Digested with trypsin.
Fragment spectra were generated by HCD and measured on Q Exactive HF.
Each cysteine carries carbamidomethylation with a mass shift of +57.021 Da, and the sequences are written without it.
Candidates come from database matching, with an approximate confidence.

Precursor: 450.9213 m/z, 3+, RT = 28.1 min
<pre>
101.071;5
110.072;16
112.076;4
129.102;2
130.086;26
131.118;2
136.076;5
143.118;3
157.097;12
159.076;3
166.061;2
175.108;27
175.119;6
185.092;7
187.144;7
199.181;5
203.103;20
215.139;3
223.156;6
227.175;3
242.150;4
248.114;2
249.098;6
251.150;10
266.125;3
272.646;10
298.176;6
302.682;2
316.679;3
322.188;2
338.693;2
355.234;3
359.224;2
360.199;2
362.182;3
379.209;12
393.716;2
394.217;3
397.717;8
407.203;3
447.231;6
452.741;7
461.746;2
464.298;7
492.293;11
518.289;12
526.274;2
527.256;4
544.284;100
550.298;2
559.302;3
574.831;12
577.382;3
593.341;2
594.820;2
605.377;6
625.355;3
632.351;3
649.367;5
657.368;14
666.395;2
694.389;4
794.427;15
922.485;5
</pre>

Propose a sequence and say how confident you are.
TTILQHIPSGQR - confident, 99%

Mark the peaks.
175.119 = y1, 360.199 = y3, 447.231 = y4, 544.284 = y5, 272.646 = y5^2+, 657.368 = y6, 794.427 = y7, 397.717 = y7^2+, 922.485 = y8, 461.746 = y8^2+, 518.289 = y9^2+, 574.831 = y10^2+, 625.355 = y11^2+, 203.103 = b2, 694.389 = b6, 526.274 = y5-H2O, 527.256 = y5-NH3, 452.741 = y8-H2O^2+, 185.092 = b2-H2O, 298.176 = b3-H2O, 338.693 = b6-H2O^2+, 175.108 = a2, 666.395 = a6, 187.144 = int. TI-CO, 199.181 = int. IL-CO, 215.139 = int. TI, 223.156 = int. HI-CO, 227.175 = int. IL, 242.150 = int. LQ, 251.150 = int. HI, 266.125 = int. QH, 355.234 = int. ILQ, 379.209 = int. LQH, 492.293 = int. ILQH, 101.071 = Imm-Q, 110.072 = Imm-H